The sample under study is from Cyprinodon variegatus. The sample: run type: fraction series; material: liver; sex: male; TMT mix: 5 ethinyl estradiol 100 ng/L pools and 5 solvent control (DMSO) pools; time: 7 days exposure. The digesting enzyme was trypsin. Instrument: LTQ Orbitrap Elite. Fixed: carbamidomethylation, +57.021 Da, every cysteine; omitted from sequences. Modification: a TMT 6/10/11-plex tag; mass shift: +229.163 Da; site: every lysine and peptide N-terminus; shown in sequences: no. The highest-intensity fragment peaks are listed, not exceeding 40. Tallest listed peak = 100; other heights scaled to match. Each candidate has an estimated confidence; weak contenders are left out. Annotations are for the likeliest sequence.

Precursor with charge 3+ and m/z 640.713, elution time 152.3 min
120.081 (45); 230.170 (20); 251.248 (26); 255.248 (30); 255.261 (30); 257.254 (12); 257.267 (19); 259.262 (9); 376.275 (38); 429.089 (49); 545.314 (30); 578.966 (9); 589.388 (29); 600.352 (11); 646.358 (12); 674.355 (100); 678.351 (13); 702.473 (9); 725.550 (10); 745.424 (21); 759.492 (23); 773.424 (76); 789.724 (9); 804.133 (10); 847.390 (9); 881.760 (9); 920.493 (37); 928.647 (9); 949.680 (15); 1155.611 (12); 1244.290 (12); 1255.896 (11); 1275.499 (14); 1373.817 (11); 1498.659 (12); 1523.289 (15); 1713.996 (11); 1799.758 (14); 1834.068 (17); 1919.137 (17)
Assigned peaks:
mz,ion
376.275,y1
589.388,y3
702.473,y4
759.492,y5
545.314,b3
674.355,b4
773.424,b5
920.493,b6
646.358,a4
745.424,a5
120.081,imm(F)
230.170,cleaved tag
Likeliest peptide: VTDEVFLQGLNVK, 0.99
PTMs: only the fixed ones; Elemental formula: C82[13C]8H148N18[15N]2O25; Explained intensity: 51%; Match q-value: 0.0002; Protein's organism: Cyprinodon variegatus; Neutral mass: 1919.117 Da; Residues the ladder does not order: V1-D3, L7-Q8, N11-V12